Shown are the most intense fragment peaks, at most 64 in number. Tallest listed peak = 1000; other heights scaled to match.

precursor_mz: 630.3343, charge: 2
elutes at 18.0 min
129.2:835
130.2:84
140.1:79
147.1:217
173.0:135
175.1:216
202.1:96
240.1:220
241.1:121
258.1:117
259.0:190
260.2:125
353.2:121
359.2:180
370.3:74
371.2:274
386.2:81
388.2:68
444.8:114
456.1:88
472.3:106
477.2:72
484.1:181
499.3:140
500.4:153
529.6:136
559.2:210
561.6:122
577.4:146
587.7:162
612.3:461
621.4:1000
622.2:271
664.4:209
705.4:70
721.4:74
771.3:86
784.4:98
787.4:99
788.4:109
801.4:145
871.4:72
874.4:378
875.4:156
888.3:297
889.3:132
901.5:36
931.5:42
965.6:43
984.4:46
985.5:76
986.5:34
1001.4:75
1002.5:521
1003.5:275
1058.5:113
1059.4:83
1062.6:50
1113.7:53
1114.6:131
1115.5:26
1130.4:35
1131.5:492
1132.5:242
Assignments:
- y1, 175.1
- y3, 359.2
- y4, 472.3
- y5, 559.2
- y7, 787.4
- y8, 874.4
- y9, 1002.5
- y10, 1131.5
- b2, 258.1
- b3, 386.2
- b7, 788.4
- b8, 901.5
- y9-H2O, 984.4
- y9-NH3, 985.5
- y10-H2O, 1113.7
- b2-H2O, 240.1
- b4-NH3, 456.1
- b7-NH3, 771.3
- parent-H2O 2+, 621.4
- y8 iso1, 875.4
- y9-NH3 iso1, 986.5
- y9 iso1, 1003.5
- y10 iso1, 1132.5
Peptide matches:
* KEQSDISISPR - high
Calculated mass: 1258.6517 Da
Precursor error: +1.8 ppm
Matched intensity: 44%
Cleavages seen: 8 of 10
Precursor neutral mass: 1258.654 Da
Order taken from the database: D5-I6, S9-P10

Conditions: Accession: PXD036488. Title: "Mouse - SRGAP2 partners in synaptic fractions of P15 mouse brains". Taxon: Mus musculus. The sample: strain: Swiss; material: brain synaptic membrane fraction; time: postnatal day 15; extract: co-immunoprecipitation, on-bead tryptic digest. Protein cleavage by trypsin. Fragment spectra were generated by HCD and measured on Orbitrap Fusion. Expect fragment mass errors of up to 0.5 m/z.